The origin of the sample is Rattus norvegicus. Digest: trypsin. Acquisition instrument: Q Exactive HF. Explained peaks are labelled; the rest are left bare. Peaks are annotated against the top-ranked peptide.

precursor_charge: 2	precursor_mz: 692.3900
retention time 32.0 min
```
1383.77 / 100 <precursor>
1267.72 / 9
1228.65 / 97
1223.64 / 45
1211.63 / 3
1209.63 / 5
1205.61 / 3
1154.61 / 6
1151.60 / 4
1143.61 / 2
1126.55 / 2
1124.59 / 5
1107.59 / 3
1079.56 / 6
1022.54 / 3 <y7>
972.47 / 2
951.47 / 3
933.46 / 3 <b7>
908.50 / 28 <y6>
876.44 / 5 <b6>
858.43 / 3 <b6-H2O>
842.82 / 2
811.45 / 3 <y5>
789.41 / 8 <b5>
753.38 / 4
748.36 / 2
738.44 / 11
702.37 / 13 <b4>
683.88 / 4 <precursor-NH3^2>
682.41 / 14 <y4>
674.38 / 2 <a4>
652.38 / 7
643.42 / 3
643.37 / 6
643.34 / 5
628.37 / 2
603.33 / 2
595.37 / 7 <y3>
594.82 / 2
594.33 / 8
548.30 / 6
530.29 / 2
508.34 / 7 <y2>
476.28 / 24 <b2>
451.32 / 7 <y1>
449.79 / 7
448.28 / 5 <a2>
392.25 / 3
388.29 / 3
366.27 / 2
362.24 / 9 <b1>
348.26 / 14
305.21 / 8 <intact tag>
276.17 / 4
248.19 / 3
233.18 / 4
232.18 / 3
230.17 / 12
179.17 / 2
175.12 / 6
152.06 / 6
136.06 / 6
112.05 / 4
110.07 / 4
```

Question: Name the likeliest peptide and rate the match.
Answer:
- (+304.21)-GNPESSGK(+304.21), probability 99%